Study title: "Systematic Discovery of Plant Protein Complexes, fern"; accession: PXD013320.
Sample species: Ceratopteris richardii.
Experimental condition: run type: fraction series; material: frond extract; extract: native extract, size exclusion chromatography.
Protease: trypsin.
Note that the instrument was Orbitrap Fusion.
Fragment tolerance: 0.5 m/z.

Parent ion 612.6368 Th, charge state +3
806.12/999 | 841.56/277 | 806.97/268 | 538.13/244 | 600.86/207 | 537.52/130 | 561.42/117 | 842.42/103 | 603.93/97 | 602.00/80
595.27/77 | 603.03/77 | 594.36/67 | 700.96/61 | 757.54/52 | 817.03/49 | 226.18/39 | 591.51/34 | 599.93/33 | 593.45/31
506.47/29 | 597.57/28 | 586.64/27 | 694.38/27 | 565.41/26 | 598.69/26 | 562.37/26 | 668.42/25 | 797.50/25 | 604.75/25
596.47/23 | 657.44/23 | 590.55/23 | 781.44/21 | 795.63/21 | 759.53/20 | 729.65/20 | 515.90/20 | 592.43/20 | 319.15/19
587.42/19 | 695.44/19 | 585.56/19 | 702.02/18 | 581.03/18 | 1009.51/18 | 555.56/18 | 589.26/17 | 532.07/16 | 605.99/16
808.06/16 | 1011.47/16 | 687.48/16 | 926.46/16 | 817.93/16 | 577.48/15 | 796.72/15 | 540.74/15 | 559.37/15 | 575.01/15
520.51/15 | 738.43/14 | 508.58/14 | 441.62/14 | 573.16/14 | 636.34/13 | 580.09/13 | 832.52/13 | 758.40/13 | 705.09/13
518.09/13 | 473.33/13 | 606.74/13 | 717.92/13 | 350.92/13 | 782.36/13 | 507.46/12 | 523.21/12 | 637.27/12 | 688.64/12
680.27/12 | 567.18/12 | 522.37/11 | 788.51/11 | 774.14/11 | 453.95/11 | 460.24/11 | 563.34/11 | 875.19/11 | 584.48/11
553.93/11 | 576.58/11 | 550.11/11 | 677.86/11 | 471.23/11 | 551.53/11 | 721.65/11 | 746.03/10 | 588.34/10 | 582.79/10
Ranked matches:
1) GPAPLSLALAHC[Carbamidomethyl]DVDDGK (confident, 99%)
Calculated mass: 1834.8883 Da
Mass error: +0.1 ppm
Explained intensity: 46%
Residues the ladder does not order: G1-P2, L9-D15, G17-K18
Annotated peaks: 226.18 (b3) | 537.52 (y15+++) | 561.42 (y16+++) | 565.41 (y10++) | 600.86 (y11++) | 657.44 (y12++) | 700.96 (y13++) | 757.54 (y14++) | 759.53 (b15++) | 806.12 (y15++) | 817.03 (b16++) | 841.56 (y16++)